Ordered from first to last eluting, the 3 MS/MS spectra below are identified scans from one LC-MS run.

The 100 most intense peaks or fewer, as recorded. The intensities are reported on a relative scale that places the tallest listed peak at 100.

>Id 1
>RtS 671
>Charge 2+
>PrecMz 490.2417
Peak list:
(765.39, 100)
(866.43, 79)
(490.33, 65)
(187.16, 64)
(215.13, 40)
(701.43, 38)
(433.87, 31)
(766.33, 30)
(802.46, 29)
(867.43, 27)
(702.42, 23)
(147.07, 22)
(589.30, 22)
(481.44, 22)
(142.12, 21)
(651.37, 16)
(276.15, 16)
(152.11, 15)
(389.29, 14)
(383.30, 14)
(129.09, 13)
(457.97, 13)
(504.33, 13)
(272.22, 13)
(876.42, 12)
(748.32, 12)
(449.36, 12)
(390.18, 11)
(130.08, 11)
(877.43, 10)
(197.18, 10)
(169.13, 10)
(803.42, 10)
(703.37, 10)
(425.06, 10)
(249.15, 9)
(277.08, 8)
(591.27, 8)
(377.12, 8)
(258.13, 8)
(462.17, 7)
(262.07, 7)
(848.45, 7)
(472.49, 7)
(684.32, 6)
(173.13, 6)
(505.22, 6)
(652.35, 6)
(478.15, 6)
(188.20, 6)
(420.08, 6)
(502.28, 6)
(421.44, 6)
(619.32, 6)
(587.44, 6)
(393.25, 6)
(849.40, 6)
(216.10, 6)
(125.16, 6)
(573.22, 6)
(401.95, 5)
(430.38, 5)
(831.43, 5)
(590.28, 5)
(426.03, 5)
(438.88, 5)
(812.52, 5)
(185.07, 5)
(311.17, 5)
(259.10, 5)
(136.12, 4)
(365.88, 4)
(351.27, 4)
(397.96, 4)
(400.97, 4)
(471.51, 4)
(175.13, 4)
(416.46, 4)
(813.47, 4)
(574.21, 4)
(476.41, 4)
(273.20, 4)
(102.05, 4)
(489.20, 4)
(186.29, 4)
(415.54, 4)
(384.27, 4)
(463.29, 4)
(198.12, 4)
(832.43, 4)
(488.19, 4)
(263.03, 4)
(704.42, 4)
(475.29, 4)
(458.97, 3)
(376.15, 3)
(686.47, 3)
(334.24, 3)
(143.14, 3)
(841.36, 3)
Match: LTNM[+15.9949]DIEK, 0.99
Error: -0.4 ppm | Bonds covered: 7 of 7 | From protein: Peptidase S8 and S53 subtilisin kexin sedolisin (Ccel_3196, B8I0G0) | Taxon: Ruminiclostridium cellulolyticum
Fragment matches: y6 (765.39), y7 (866.43), a2 (187.16), b2 (215.13), y7^2 (433.87), y6 isotope (766.33), y7 isotope (867.43), y1 (147.07), p-H2O^2 (481.44), y5 (651.37), y2 (276.15), y3 (389.29), y6^2 (383.30), y1-H2O (129.09), y4 (504.33), y6-NH3 (748.32), b2-H2O (197.18), b5 (591.27), y7-H2O (848.45), y5 isotope (652.35), b5-H2O (573.22), b3-H2O (311.17)

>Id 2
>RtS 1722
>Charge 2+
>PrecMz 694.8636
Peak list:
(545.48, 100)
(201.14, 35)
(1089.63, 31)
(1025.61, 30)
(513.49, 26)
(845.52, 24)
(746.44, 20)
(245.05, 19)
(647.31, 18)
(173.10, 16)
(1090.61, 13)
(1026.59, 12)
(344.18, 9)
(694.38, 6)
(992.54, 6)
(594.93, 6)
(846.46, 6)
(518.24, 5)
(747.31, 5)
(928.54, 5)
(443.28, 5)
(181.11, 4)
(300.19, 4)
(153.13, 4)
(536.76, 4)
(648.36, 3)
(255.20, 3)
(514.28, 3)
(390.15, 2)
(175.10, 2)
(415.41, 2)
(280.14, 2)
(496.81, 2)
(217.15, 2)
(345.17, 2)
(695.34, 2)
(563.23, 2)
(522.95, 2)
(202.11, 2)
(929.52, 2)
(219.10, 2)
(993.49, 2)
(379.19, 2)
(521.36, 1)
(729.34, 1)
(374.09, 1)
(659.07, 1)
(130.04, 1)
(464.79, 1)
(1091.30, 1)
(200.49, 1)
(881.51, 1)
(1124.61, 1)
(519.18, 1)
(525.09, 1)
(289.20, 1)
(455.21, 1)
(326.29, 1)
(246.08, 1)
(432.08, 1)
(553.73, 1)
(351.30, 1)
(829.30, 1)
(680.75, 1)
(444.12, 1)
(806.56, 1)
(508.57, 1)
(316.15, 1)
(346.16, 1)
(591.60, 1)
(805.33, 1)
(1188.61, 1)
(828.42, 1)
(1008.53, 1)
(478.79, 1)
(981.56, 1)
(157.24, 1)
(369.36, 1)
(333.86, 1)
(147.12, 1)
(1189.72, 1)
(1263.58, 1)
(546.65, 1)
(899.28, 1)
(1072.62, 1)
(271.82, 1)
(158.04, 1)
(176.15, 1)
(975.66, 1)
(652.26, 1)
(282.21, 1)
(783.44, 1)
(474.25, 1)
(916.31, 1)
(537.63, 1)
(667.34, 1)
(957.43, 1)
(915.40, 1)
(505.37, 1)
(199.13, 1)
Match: SLVPM[+15.9949]VVEQTNR, 0.99
Error: -0.2 ppm | Bonds covered: 9 of 11 | From protein: ATP-dependent Clp protease proteolytic subunit (clpP, B8I8F5) | Taxon: Ruminiclostridium cellulolyticum
Fragment matches: y9^2 (545.48), b2 (201.14), y9 (1089.63), y7 (845.52), y6 (746.44), y5 (647.31), a2 (173.10), y9 isotope (1090.61), y8 (992.54), y10^2 (594.93), y7 isotope (846.46), y4 (518.24), y6 isotope (747.31), b3 (300.19), y5 isotope (648.36), y3 (390.15), y1 (175.10), y8^2 (496.81), y8 isotope (993.49), y4 isotope (519.18)

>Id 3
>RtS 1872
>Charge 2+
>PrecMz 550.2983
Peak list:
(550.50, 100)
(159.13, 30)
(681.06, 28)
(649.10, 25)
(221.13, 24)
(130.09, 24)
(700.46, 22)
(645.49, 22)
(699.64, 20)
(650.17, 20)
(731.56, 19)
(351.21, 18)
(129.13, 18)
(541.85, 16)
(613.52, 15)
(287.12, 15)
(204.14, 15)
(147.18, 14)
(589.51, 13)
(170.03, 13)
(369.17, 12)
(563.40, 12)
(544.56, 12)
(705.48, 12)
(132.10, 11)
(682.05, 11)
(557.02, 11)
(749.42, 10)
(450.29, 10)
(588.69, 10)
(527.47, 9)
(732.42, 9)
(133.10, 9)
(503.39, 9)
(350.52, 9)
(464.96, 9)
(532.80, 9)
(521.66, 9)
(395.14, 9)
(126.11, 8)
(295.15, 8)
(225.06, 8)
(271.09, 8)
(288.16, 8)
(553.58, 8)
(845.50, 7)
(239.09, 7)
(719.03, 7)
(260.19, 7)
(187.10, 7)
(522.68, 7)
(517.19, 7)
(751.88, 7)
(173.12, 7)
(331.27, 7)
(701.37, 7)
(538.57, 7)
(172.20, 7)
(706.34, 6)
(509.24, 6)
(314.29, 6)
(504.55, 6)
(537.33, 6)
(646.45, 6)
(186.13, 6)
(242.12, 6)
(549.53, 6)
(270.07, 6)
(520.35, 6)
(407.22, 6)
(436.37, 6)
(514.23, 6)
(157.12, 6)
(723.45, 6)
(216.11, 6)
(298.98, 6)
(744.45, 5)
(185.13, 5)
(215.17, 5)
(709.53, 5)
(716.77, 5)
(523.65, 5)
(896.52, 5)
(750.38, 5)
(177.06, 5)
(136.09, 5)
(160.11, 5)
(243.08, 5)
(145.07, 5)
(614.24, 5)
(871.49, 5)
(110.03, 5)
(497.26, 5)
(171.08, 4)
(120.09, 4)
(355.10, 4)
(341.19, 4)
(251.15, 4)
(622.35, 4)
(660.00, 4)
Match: GNDLHLVFGK, 0.99
Error: -0.1 ppm | Bonds covered: 8 of 9 | From protein: ABC transporter related (Ccel_2909, B8I8A3) | Taxon: Ruminiclostridium cellulolyticum
Fragment matches: y6 (700.46), y3 (351.21), y1-H2O (129.13), b3 (287.12), y2 (204.14), y1 (147.18), y5 (563.40), b7 (749.42), y4 (450.29), y8^2 (464.96), y2-NH3 (187.10), y6 isotope (701.37), b2 (172.20), b5 (537.33), y2-H2O (186.13), b3-NH3 (270.07), b8 (896.52), b7 isotope (750.38), imm. H (110.03), imm. F (120.09)

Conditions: Digestion was done with trypsin. Recorded with HCD fragmentation (instrument: LTQ Orbitrap Elite). The fragment scans are low resolution (about ±0.5 m/z).